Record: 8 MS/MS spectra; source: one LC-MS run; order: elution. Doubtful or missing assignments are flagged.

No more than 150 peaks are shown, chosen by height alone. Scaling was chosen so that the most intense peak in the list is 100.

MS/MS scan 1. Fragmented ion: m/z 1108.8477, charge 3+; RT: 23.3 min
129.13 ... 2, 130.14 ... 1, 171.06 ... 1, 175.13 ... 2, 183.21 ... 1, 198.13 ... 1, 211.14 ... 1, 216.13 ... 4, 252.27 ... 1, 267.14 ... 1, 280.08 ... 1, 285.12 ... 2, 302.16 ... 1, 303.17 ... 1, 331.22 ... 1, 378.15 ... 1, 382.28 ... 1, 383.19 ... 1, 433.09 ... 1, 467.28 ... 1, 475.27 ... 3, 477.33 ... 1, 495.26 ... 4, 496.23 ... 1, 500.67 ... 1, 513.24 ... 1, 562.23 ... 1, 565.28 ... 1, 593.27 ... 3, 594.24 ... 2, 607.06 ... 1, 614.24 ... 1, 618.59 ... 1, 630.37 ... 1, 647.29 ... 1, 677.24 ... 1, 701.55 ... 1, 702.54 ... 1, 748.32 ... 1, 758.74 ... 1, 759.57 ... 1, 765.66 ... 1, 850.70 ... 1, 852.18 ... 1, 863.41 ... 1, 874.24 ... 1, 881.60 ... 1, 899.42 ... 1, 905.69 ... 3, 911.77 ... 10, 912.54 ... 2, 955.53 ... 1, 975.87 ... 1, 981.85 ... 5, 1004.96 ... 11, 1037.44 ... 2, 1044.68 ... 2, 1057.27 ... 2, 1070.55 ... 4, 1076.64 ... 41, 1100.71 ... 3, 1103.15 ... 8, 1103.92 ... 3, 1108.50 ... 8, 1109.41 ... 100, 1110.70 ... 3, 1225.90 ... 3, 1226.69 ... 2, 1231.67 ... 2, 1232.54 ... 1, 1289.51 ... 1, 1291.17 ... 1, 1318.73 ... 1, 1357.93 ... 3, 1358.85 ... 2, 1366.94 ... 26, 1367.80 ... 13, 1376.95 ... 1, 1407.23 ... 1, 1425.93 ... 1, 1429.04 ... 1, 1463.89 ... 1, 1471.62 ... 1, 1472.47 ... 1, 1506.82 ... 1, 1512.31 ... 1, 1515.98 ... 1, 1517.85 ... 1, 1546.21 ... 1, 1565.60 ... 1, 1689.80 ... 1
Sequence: SKS[Phospho]PIPGQSYLGTERPSSVSSVHSEGDYHR
Match probability: 75%
Lower-ranked matches: something else, 25%
Observed mass: 3323.521 Da
Fragment matches: 175.13: y1 | 475.27: y3 | 647.29: y5 | 863.41: y7 | 1100.71: y20(2+) | 1366.94: y25(2+) | 911.77: y25(3+) | 981.85: y27(3+) | 1037.44: y28(3+) | 216.13: b2 | 383.19: b3 | 593.27: b5 | 1231.67: b23(2+) | 198.13: b2-H2O | 285.12: b3-H3PO4 | 495.26: b5-H3PO4 | 565.28: a5 | 1004.96: y28-H3PO4(3+) or b28(3+) | 1076.64: prec-H3PO4(3+) | 1103.15: prec-H2O(3+) | 496.23: b5-H3PO4 isotope

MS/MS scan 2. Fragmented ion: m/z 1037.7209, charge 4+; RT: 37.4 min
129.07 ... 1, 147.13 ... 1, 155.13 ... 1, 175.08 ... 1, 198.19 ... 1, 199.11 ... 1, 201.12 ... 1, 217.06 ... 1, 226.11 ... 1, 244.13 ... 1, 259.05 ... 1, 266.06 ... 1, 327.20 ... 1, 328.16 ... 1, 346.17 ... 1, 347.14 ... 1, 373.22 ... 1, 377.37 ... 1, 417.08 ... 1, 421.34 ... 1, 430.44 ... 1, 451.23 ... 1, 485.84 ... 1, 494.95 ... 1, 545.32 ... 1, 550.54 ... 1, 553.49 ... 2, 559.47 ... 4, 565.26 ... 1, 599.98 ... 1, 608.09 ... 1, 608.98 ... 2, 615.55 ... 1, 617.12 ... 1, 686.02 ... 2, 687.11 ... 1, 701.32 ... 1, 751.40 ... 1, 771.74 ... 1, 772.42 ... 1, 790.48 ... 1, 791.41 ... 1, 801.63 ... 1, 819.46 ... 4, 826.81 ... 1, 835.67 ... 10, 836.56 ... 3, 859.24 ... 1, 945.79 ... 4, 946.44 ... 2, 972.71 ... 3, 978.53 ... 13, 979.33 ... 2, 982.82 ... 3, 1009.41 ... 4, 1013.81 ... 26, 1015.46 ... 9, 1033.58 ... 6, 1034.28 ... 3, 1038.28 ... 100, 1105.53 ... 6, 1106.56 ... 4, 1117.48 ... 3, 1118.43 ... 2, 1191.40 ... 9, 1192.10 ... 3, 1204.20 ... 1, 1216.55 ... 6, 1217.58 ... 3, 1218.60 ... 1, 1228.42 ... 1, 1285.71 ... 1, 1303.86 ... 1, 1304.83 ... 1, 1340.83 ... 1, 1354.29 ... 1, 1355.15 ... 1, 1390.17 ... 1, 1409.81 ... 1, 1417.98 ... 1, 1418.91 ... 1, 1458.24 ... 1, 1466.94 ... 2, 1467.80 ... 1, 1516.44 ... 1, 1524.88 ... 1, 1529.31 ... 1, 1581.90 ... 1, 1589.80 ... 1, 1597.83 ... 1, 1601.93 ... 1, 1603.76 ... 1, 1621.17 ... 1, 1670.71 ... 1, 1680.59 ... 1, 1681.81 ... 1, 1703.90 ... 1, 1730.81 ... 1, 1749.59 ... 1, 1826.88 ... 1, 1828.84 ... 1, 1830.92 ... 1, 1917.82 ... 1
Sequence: TDRAGAEASEEVPQTSLSSARPGT[Phospho]PSDHQPQEATQFER
Match probability: 25%
Lower-ranked matches: TDRAGAEASEEVPQTSLS[Phospho]SARPGTPSDHQPQEATQFER, 20%; TDRAGAEASEEVPQTSLSS[Phospho]ARPGTPSDHQPQEATQFER, 15%; TDRAGAEASEEVPQTS[Phospho]LSSARPGTPSDHQPQEATQFER, 15%; something else, 25%
Localization is not certain.
Observed mass: 4146.854 Da
Fragment matches for the first candidate: 175.08: y1 | 226.11: y3(2+) | 751.40: y6 | 1105.53: y9 | 553.49: y9(2+) | 686.02: y11(2+) | 835.67: y14(2+) | 1303.86: y23(2+) | 1354.29: y24(2+) | 1466.94: y26(2+) | 772.42: b8 | 859.24: b9 | 494.95: b10(2+) | 1117.48: b11 | 559.47: b11(2+) | 1216.55: b12 | 608.98: b12(2+) | 1015.46: b29(3+) | 1191.40: b24-H3PO4(2+) | 1340.83: b27-H3PO4(2+) | 982.82: b29-H3PO4(3+) | 978.53: y26(3+) or y27-H3PO4(3+) | 1033.58: prec-H2O(4+) | 1106.56: y9 isotope | 1118.43: b11 isotope | 1217.58: b12 isotope

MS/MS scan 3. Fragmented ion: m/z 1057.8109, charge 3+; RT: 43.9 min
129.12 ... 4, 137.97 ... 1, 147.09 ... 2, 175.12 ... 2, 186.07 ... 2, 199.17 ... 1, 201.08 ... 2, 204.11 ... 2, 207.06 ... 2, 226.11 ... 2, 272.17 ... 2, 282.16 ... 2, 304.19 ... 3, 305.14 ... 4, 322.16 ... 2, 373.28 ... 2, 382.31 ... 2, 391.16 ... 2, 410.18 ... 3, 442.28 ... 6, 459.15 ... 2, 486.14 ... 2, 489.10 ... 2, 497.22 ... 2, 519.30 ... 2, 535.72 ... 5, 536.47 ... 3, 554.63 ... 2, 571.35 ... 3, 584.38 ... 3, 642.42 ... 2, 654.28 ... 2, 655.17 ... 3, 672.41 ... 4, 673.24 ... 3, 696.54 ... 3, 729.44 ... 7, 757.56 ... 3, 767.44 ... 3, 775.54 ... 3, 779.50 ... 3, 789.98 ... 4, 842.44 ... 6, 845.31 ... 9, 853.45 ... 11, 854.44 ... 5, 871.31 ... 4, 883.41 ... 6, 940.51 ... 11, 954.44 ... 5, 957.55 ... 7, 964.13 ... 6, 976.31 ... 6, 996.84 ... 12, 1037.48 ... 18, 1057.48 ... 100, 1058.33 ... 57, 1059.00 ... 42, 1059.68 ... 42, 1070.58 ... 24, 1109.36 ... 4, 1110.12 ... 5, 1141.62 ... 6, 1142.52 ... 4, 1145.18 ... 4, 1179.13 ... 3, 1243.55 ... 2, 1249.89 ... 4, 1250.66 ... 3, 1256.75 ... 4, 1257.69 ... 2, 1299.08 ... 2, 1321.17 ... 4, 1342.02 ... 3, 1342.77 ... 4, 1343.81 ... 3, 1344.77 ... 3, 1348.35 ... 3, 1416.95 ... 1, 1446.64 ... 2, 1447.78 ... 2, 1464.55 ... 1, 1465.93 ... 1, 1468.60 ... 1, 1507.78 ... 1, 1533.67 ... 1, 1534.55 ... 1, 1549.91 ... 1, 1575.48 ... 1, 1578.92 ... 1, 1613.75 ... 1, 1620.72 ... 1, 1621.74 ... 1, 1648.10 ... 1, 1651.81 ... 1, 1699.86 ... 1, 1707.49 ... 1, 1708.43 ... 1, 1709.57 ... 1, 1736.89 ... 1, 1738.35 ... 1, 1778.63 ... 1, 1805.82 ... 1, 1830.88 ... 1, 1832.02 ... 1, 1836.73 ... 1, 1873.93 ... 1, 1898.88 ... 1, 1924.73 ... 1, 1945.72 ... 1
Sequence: SPHS[Phospho]PSPIATPPSQSSSCSDAPMLSTVHSAK
Match probability: 90%
Lower-ranked matches: S[Phospho]PHSPSPIATPPSQSSSCSDAPMLSTVHSAK, 5%
Localization is not certain.
Backbone bonds with an ion: 13 of 30
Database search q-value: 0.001
Observed mass: 3170.411 Da
Fragment matches for the first candidate: 147.09: y1 | 305.14: y3 | 442.28: y4 | 642.42: y6 | 729.44: y7 | 842.44: y8 | 1070.58: y10 | 1141.62: y11 | 571.35: y11(2+) | 1109.36: y22(2+) | 1145.18: y23(2+) | 1342.02: y27(2+) | 996.84: y29(3+) | 322.16: b3 | 489.10: b4 | 883.41: b8 | 954.44: b9 | 129.12: y1-H2O | 201.08: y2-NH3 | 304.19: b3-H2O | 391.16: b4-H3PO4 | 655.17: b6-H2O | 957.55: b10-H3PO4 | 1037.48: b10-H2O | 1468.60: b29-H2O(2+) | 1142.52: y11 isotope

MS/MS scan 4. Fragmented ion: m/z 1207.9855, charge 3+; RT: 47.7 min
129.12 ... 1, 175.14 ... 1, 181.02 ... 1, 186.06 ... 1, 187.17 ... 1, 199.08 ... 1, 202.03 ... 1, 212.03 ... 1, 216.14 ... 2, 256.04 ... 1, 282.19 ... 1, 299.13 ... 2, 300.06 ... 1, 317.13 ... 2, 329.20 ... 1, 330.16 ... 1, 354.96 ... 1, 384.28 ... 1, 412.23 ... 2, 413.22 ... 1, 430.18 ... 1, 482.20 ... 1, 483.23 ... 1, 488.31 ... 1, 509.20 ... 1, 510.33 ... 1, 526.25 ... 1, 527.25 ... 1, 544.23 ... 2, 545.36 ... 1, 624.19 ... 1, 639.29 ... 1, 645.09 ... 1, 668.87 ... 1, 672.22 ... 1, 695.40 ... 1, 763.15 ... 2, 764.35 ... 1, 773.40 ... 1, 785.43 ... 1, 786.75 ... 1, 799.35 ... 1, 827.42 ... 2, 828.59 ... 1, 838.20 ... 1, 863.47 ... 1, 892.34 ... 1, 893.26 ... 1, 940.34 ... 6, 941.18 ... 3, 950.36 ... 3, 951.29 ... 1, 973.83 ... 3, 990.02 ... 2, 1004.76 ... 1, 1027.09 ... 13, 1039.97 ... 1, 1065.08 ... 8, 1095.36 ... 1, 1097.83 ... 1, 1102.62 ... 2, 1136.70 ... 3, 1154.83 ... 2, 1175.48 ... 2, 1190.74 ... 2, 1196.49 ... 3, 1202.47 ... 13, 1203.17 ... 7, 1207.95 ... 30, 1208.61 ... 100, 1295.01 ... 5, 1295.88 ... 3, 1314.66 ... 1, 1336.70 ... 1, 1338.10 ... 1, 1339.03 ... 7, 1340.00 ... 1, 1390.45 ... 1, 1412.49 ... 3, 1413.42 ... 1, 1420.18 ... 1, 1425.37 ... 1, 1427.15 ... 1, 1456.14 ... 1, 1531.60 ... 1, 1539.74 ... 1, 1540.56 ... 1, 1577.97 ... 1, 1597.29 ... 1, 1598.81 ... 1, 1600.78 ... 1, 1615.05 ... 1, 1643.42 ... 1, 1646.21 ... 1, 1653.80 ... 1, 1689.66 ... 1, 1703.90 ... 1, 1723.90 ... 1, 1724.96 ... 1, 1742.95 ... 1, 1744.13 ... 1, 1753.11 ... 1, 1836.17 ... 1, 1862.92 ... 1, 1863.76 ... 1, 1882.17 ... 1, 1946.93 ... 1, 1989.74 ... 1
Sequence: SQTLNPASFSPLATQAKPEKPSTLQ[Deamidated]RPQETVIR
Match probability: 50%
Lower-ranked matches: SQTLNPASFSPLATQAKPEKPSTLQRPQ[Deamidated]ETVIR, 40%
Localization is not certain.
Observed mass: 3620.935 Da
Fragment matches for the first candidate: 175.14: y1 | 488.31: y4 | 827.42: y14(2+) | 940.34: y16(2+) | 1004.76: y17(2+) | 1154.83: y20(2+) | 1295.01: y23(2+) | 1339.03: y24(2+) | 1412.49: y25(2+) | 1456.14: y26(2+) | 1539.74: y28(2+) | 1027.09: y28(3+) | 1065.08: y29(3+) | 1136.70: y31(3+) | 216.14: b2 | 317.13: b3 | 430.18: b4 | 544.23: b5 | 799.35: b8 | 1314.66: b13 | 1742.95: b17 | 1097.83: b21(2+) | 1095.36: y19-H2O(2+) | 199.08: b2-NH3 | 299.13: b3-H2O | 412.23: b4-H2O | 526.25: b5-H2O | 695.40: b7-NH3 | 413.22: b4-H2O isotope | 545.36: b5 isotope

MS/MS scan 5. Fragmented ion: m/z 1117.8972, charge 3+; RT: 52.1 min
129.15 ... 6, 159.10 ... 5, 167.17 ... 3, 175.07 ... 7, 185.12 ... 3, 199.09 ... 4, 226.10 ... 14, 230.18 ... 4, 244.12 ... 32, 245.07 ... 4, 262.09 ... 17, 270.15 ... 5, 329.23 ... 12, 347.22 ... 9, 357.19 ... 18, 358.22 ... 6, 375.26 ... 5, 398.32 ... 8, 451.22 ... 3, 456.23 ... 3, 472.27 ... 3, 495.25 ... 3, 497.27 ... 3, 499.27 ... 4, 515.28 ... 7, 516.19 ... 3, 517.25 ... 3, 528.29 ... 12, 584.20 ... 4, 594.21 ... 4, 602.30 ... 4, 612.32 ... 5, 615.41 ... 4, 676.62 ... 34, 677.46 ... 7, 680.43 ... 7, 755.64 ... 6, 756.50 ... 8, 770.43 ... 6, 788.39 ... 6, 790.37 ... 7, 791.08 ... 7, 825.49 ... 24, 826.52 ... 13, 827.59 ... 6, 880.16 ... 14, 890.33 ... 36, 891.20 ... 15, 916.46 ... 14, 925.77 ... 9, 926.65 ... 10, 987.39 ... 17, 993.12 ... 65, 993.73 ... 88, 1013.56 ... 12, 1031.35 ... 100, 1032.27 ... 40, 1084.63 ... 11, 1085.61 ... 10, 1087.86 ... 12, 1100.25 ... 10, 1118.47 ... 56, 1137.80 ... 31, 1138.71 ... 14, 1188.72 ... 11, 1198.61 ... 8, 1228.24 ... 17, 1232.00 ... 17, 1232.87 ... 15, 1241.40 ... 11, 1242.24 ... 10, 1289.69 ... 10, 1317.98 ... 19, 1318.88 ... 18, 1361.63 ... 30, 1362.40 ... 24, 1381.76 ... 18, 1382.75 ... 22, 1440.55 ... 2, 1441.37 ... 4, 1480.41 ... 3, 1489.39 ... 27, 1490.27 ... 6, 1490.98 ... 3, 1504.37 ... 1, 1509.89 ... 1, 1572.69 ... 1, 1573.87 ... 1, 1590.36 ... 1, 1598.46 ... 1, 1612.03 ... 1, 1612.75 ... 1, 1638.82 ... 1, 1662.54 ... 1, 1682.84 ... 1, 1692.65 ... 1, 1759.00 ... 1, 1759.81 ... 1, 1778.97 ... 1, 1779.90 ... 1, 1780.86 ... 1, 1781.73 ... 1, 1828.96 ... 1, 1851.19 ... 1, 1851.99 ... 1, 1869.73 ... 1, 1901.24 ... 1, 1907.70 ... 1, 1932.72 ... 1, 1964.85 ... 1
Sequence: SSSLPSASGDSSNLPN[Deamidated]APATKPSIASTPLSPQAGR
Match probability: 55%
Lower-ranked matches: SSSLPSASGDSSN[Deamidated]LPNAPATKPSIASTPLSPQAGR, 30%; something else, 15%
Localization is not certain.
Observed mass: 3350.670 Da
Fragment matches for the first candidate: 528.29: y5 | 615.41: y6 | 825.49: y8 | 926.65: y9 | 1013.56: y10 | 1084.63: y11 | 1381.76: y14 | 755.64: y15(2+) | 1778.97: y18 | 890.33: y18(2+) | 925.77: y19(2+) | 1087.86: y22(2+) | 1188.72: y24(2+) | 1232.00: y25(2+) | 1289.69: y26(2+) | 1317.98: y27(2+) | 1361.63: y28(2+) | 1489.39: y31(2+) | 993.12: y31(3+) | 262.09: b3 | 375.26: b4 | 472.27: b5 | 916.46: y19-H2O(2+) | 1480.41: y31-H2O(2+) | 987.39: y31-H2O(3+) | 244.12: b3-H2O | 357.19: b4-H2O | 612.32: b7-H2O | 756.50: b9-H2O | 347.22: a4 | 602.30: a7 | 1031.35: y21(2+) or y32(3+) | 358.22: b4-H2O isotope | 826.52: y8 isotope | 1085.61: y11 isotope | 1779.90: y18 isotope

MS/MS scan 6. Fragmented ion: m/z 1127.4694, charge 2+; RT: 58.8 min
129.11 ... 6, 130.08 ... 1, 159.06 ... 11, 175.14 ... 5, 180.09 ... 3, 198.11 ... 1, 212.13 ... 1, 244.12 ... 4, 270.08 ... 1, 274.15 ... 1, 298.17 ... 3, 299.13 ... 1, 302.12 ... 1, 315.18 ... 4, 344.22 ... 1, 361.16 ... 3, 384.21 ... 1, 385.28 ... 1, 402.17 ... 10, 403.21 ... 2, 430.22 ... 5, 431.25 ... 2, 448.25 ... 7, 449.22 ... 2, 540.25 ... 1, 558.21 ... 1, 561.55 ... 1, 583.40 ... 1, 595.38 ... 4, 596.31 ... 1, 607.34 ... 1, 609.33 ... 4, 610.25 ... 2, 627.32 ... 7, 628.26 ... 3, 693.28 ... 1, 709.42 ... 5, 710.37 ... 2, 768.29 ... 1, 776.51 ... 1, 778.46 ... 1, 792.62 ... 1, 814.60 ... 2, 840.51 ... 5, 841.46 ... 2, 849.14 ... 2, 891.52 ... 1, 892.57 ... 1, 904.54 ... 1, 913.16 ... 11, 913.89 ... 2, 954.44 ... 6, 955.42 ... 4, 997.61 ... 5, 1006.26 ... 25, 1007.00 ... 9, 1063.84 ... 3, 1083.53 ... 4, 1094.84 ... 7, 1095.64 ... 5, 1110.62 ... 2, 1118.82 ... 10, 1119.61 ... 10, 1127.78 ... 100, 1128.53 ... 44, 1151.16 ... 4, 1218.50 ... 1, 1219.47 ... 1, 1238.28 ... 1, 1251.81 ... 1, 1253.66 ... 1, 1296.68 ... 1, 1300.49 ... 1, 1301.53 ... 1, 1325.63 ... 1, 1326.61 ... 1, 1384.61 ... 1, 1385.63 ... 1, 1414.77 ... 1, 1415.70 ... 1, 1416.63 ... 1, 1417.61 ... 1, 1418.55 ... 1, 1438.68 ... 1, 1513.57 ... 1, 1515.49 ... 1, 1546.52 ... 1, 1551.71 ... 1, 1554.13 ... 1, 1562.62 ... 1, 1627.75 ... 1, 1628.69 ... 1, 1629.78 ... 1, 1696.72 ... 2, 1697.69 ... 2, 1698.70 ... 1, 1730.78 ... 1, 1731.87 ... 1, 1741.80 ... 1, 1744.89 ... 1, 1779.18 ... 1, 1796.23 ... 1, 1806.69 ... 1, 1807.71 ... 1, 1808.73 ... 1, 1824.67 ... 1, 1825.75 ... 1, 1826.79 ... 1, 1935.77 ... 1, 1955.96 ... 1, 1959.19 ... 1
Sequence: AGDWKCPNP[Oxidation]T[Dehydrated]CENMNFSWR
Match probability: 50%
Lower-ranked matches: AGDWKCP[Oxidation]NPT[Dehydrated]CENMNFSWR, 40%
Localization is not certain.
Observed mass: 2252.924 Da
Fragment matches for the first candidate: 175.14: y1 | 361.16: y2 | 448.25: y3 | 595.38: y4 | 709.42: y5 | 840.51: y6 | 954.44: y7 | 1083.53: y8 | 1696.72: y14 | 913.16: y15(2+) | 1006.26: y16(2+) | 1063.84: y17(2+) | 129.11: b2 | 244.12: b3 | 430.22: b4 | 558.21: b5 | 1300.49: b12 | 344.22: y2-NH3 | 540.25: b5-H2O | 402.17: a4 | 1118.82: prec-H2O(2+) | 159.06: imm(W) | 449.22: y3 isotope | 596.31: y4 isotope | 710.37: y5 isotope | 841.46: y6 isotope | 955.42: y7 isotope | 1301.53: b12 isotope | 1697.69: y14 isotope

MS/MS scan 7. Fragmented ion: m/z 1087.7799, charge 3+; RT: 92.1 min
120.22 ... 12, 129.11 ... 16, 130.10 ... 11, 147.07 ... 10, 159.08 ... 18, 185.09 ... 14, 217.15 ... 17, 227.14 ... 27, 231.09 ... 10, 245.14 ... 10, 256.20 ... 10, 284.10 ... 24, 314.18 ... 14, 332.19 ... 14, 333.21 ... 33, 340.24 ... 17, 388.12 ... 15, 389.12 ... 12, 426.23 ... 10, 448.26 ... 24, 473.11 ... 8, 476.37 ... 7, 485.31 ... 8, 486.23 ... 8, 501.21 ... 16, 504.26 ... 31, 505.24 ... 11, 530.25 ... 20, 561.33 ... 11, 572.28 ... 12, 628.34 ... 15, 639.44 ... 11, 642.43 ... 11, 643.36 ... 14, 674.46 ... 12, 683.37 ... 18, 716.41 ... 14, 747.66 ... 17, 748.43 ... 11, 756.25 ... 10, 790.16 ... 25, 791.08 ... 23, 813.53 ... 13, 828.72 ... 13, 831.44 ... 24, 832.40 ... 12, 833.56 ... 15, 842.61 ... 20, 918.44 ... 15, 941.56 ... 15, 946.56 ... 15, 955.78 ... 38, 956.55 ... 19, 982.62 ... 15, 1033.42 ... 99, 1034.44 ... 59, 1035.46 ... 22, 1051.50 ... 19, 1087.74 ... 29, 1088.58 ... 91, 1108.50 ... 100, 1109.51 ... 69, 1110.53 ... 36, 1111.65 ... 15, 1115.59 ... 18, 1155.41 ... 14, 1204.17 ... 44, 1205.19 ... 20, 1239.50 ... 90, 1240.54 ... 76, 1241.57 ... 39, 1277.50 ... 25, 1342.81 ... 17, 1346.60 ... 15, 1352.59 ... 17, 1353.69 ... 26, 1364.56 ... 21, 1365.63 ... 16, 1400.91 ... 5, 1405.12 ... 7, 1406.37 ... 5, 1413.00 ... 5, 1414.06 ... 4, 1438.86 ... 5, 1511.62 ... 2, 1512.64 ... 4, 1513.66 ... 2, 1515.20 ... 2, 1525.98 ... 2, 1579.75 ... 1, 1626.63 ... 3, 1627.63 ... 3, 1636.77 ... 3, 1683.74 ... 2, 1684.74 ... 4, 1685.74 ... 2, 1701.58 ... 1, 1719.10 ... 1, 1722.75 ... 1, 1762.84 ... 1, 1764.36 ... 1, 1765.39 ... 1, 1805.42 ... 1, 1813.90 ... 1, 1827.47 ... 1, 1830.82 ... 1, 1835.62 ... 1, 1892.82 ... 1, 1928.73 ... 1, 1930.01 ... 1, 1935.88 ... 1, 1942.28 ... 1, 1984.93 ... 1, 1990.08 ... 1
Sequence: no confident match
Observed mass: 3260.318 Da

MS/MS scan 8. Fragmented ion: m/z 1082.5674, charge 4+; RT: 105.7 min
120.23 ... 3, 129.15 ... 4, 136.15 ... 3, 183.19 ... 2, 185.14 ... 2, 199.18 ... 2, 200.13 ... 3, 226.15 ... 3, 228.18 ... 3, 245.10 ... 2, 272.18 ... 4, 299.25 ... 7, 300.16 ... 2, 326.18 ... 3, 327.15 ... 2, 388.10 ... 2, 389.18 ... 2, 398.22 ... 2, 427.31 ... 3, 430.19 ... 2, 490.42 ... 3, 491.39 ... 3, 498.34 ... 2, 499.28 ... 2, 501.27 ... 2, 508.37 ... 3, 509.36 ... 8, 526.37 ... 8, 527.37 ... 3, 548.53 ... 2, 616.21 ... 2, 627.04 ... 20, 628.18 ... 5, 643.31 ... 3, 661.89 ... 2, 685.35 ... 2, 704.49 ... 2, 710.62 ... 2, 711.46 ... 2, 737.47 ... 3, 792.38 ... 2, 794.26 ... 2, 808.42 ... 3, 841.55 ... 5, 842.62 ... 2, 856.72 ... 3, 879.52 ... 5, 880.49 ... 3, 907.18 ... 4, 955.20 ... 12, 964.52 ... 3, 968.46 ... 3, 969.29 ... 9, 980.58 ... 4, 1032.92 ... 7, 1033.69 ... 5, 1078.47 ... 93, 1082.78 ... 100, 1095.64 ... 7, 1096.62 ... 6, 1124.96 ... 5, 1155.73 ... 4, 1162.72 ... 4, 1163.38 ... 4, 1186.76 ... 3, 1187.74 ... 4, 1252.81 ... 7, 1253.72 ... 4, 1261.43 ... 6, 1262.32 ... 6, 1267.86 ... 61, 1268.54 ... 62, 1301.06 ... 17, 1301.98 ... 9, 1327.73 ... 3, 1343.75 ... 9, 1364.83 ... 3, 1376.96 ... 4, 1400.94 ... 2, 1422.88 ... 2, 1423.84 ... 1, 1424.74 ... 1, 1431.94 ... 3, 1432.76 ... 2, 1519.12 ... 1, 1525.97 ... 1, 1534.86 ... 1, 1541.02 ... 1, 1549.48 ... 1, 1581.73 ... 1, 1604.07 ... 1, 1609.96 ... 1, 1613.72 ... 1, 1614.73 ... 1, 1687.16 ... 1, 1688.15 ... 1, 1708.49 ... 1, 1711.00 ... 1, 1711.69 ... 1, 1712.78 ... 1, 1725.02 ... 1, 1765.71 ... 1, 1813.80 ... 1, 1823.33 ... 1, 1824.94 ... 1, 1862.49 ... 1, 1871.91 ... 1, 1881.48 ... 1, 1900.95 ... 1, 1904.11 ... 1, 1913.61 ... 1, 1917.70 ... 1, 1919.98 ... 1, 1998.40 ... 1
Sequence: QAVKVPFALFESFPEDFYVEGLPEGVPFRRPSTFGIPR picked at isotope +1
Match probability: 98%
Lower-ranked matches: none in contention
Backbone bonds with an ion: 11 of 37
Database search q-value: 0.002
Observed mass: 4326.240 Da (M+1 peak)
Fragment matches: 272.18: y2 | 1186.76: y10 | 907.18: y16(2+) | 1187.74: y21(2+) | 1261.43: y22(2+) | 1431.94: y25(2+) | 955.20: y25(3+) | 1267.86: y33(3+) | 1301.06: y34(3+) | 1343.75: y35(3+) | 200.13: b2 | 299.25: b3 | 427.31: b4 | 526.37: b5 | 841.55: b8 | 183.19: b2-NH3 | 508.37: b5-H2O | 509.36: b5-NH3 | 498.34: a5 | 120.23: imm(F) | 136.15: imm(Y) | 527.37: b5 isotope | 842.62: b8 isotope

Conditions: The sample was taken from Mus musculus. Nuclear extracts, anti-FLAG M2 magnetic bead IP, on-bead trypsin/LysC digestion, C18 StageTip desalting; nano-LC on 50 cm C18 column, 100 min gradient, Orbitrap Fusion with HCD fragmentation and ion trap MS2; label-free quantification. Sample details: strain: TX1072 female embryonic stem cell line or derived clone; material: embryonic stem cell nuclear extract; extract: anti-FLAG immunoprecipitation, on-bead digest. Digest: trypsin. Fragmentation was carried out by HCD, with Orbitrap Fusion as the instrument. Low-resolution MS/MS; allow 0.5 m/z on fragment masses.